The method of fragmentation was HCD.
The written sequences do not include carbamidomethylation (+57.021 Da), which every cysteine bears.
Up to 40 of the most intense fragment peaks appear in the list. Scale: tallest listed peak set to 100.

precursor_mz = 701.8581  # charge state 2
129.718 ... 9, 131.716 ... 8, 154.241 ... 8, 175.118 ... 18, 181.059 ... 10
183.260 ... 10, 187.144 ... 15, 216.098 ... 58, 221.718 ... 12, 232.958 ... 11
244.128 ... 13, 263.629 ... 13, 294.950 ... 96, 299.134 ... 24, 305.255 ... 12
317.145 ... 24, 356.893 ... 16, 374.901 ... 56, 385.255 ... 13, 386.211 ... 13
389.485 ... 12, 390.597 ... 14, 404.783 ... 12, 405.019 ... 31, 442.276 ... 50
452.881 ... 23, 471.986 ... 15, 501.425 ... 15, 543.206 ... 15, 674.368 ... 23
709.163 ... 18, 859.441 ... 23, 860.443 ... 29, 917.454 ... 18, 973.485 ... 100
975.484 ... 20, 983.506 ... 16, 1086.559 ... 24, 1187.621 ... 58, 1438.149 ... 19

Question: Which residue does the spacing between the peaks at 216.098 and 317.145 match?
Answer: They sit 101.047 apart, and that matches threonine (T) (residue mass 101.048).

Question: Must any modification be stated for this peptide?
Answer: None to report.

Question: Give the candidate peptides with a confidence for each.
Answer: SQTLNGQTMGPLR
P(correct): 99%
Competing matches: none in contention

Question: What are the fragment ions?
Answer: y1 at 175.12; b2 at 216.10; b3-H2O at 299.13; b3 at 317.15; y3 at 385.26; y4 at 442.28; y6 at 674.37; y8 at 859.44; y9 at 973.49; y10 at 1086.56; y11 at 1187.62

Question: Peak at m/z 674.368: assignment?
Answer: mz=674.368; ion=y6; description=the last 6 residues (TMGPLR), charge 1+

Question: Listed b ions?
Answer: b2 and b3.